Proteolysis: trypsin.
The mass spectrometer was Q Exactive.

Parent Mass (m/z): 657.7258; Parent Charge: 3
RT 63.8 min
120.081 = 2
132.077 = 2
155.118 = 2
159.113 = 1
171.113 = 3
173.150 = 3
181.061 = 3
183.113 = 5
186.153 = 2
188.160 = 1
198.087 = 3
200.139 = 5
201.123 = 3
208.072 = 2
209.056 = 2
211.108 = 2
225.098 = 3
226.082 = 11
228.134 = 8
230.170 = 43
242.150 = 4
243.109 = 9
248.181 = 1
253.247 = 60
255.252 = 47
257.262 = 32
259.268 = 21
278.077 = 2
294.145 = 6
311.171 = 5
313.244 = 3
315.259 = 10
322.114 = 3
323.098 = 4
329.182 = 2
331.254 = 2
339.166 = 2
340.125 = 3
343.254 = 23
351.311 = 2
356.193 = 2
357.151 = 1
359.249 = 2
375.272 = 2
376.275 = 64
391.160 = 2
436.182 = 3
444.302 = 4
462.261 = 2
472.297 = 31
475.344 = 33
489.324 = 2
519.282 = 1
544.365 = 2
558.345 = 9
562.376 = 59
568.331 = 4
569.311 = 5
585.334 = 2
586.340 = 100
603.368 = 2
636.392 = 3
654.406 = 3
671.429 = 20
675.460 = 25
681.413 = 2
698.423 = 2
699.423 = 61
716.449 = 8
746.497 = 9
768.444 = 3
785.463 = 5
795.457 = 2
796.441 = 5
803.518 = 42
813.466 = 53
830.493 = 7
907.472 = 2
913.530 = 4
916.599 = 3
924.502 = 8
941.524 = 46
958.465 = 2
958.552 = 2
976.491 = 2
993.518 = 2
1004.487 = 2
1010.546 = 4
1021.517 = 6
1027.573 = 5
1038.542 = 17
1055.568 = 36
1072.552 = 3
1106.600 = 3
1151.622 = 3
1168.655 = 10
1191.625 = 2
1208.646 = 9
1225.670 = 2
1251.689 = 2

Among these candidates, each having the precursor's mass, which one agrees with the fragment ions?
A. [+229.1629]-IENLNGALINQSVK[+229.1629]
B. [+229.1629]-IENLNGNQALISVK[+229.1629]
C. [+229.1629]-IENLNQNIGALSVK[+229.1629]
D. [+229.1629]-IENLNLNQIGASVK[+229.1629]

Option C. Number of matched b and y ions: 9 for A, 9 for B, 16 for C and 10 for D.

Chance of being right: 0.99
Assignments:
m/z 376.275: y1
m/z 475.344: y2
m/z 562.376: y3
m/z 675.460: y4
m/z 746.497: y5
m/z 803.518: y6
m/z 916.599: y7
m/z 343.254: b1
m/z 472.297: b2
m/z 586.340: b3
m/z 699.423: b4
m/z 813.466: b5
m/z 941.524: b6
m/z 1055.568: b7
m/z 1168.655: b8
m/z 1225.670: b9
m/z 359.249: y1-NH3
m/z 544.365: y3-H2O
m/z 568.331: b3-H2O
m/z 569.311: b3-NH3
m/z 681.413: b4-H2O
m/z 795.457: b5-H2O
m/z 796.441: b5-NH3
m/z 924.502: b6-NH3
m/z 1038.542: b7-NH3
m/z 1151.622: b8-NH3
m/z 1208.646: b9-NH3
m/z 315.259: a1
m/z 444.302: a2
m/z 558.345: a3
m/z 671.429: a4
m/z 913.530: a6
m/z 1027.573: a7
m/z 171.113: int IG
m/z 183.113: int LS-H2O
m/z 200.139: int NL-CO
m/z 201.123: int LS
m/z 228.134: int NL
m/z 242.150: int IGA
m/z 243.109: int NQ
m/z 329.182: int GALS
m/z 356.193: int LNQ
m/z 357.151: int NQN
m/z 230.170: whole tag